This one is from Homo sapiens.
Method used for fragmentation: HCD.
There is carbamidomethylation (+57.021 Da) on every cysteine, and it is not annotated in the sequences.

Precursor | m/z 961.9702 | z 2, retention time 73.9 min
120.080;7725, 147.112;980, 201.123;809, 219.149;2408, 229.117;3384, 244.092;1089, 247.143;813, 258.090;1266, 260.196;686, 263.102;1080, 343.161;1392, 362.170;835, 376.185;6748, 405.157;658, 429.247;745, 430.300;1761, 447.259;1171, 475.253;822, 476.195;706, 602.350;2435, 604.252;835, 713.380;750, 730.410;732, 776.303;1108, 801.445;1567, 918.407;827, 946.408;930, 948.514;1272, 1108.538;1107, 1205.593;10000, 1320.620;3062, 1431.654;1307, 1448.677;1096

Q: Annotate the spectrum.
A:
| m/z | ion |
|---|---|
| 147.11 | y1 +K |
| 260.20 | y2 +I |
| 430.30 | y4 +GL |
| 602.35 | y6 +GD |
| 730.41 | y7 +Q |
| 801.45 | y8 +A |
| 948.51 | y9 +F |
| 1108.54 | y10 +C |
| 1205.59 | y11 +P |
| 1320.62 | y12 +D |
| 1448.68 | y13 +Q |
| 229.12 | b2 +LD |
| 376.19 | b3 +F |
| 475.25 | b4 +V |
| 713.38 | y7-NH3 |
| 1431.65 | y13-NH3 |
| 201.12 | a2 |
| 447.26 | a4 |
| 219.15 | int. FV-CO |
| 244.09 | int. QD |
| 247.14 | int. FV |
| 258.09 | int. PC |
| 263.10 | int. DF |
| 343.16 | int. VQD |
| 362.17 | int. DFV |
| 405.16 | int. PCF |
| 476.20 | int. PCFA |
| 604.25 | int. PCFAQ |
| 120.08 | Imm-F |

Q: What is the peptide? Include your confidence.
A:
- LDFVQDPCFAQGDGLIK [99%]

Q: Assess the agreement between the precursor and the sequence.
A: m/z calculated: 961.9695. Resulting error: +0.8 ppm.

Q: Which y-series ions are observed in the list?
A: y1, y2, y4, y6, y7, y8, y9, y10, y11, y12 and y13.

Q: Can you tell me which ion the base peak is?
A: Ion y11 is the peak at m/z 1205.593: the last 11 residues (PCFAQGDGLIK), charge 1+.